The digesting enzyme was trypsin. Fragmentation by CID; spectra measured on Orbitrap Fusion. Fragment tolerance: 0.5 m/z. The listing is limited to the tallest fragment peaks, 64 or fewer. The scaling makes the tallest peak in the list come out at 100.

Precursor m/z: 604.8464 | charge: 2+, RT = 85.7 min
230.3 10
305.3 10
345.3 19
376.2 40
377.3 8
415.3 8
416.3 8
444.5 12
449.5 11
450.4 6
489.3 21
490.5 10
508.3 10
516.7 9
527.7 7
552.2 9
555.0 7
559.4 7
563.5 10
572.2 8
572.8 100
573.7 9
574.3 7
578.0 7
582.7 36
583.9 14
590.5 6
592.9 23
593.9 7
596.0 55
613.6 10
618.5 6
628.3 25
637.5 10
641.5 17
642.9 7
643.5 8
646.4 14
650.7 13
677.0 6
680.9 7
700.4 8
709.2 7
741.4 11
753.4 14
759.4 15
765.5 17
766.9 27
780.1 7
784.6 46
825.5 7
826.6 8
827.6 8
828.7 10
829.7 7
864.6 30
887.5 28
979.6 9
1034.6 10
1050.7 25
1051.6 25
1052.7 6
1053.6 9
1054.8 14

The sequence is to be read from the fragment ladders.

At charge 2+, a precursor m/z of 604.8464 gives a neutral mass of 1207.678 Da.

Reading the y ions from the C-terminus, with water plus a proton (19.018) as the start:
y ion 563.5: +544.5 = an unresolved gap
y ion 765.5: +202.0 = a mass that would fit A + M, or D + S, or T + T
y ion 864.6: +99.1 = V
Last y ion to MH+: 344.1 = D with the terminal +229.16

b series (read from the N-terminus; start 1.007, a proton):
b1 345.3: +344.3 = D with the terminal +229.16
b ion 646.4: +301.1 = a mass that would fit D + W
b ion 759.4: +113.0 = L/I
b ion 887.5: +128.1 = Q
b ion 1034.6: +147.1 = F
From the final b ion to the whole peptide (MH+ minus water): 156.1 = R

These singly charged ions give only part of the sequence: (+229.16)-DV<202.0>LQFR. I and L are not distinguished.

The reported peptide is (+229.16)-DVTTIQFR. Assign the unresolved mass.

Gap 202.0 -> TT (202.095)
Peptide mass: 1207.676 Da (calculated).

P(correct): 0.98
Assigned peaks:
345.3 b1
563.5 y4
596.0 p-H2O++
618.5 a4
646.4 b4
741.4 b5-H2O
759.4 b5
765.5 y6
864.6 y7
887.5 b6
1034.6 b7